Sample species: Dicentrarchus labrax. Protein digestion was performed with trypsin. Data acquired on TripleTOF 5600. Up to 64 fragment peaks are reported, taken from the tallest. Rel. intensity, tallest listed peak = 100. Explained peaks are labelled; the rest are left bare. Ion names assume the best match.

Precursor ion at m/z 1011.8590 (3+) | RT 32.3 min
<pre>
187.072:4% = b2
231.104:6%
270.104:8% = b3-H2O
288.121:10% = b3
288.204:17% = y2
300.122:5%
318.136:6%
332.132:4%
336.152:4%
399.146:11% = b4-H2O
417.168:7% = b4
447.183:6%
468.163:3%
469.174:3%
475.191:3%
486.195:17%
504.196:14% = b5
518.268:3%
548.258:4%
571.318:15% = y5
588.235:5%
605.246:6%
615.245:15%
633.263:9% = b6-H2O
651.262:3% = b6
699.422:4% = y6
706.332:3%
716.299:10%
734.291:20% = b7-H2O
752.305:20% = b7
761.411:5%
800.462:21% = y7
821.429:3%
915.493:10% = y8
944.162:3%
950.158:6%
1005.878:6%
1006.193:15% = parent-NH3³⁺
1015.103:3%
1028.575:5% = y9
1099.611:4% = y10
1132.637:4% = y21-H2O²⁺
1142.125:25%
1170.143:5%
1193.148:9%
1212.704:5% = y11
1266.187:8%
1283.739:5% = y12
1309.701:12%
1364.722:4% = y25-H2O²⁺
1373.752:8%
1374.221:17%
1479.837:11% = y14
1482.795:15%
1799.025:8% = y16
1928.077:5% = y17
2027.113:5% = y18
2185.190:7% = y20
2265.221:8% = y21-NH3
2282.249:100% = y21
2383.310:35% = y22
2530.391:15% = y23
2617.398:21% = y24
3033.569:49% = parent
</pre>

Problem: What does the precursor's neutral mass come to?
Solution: Taking the proton mass 1.00728 off the m/z and then multiplying by 3 gives 3032.555 Da.

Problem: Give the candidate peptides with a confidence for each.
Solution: DATESFTPGTVEYRPVAIALDTKGPEIR
Estimated probability: 0.99